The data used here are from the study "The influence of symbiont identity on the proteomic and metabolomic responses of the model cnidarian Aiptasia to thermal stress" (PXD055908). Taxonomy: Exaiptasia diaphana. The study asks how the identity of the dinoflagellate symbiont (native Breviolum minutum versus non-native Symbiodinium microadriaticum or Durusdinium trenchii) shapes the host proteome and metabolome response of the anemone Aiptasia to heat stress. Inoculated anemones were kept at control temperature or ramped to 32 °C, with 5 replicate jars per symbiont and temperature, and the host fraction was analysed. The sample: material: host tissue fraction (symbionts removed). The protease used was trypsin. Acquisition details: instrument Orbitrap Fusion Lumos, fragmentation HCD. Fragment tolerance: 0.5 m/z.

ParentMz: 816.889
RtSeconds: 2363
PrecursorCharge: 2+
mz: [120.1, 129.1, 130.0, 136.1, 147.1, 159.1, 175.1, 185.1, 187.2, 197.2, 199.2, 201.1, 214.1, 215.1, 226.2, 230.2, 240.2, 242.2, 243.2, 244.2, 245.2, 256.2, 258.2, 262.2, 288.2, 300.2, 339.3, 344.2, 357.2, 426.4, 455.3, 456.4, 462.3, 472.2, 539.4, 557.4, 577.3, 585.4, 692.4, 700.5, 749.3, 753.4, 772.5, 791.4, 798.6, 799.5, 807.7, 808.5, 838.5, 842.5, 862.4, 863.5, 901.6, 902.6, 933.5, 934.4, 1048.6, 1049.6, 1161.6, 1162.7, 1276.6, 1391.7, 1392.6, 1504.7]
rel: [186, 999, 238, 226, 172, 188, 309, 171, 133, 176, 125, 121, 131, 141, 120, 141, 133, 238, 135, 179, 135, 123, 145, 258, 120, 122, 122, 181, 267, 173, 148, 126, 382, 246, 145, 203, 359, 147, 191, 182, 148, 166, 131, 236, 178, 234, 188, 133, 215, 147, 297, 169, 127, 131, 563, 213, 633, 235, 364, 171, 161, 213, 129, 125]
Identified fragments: 175.1 y1, 262.2 y2, 462.3 y4, 577.3 y5, 692.4 y6, 791.4 y7, 862.4 y8, 933.5 y9, 1048.6 y10, 1161.6 y11, 1276.6 y12, 1391.7 y13, 1504.7 y14, 242.2 b2, 357.2 b3, 472.2 b4, 585.4 b5, 700.5 b6, 842.5 b8, 244.2 y2-H2O, 339.3 b3-H2O, 455.3 b4-NH3, 753.4 b7-H2O, 214.1 a2, 557.4 a5, 863.5 y8 isotope, 934.4 y9 isotope, 1049.6 y10 isotope, 1162.7 y11 isotope, 1392.6 y13 isotope
Plausible peptides:
#1 KLDDLDAAVDDAESR 0.99
Modified residues: none; Elemental formula: C66H109N19O29; Matched intensity: 54%; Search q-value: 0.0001; Protein match: Calponin-homology (CH) domain-containing protein (A0A913YNW9); Location: 352-366; Organism: Exaiptasia diaphana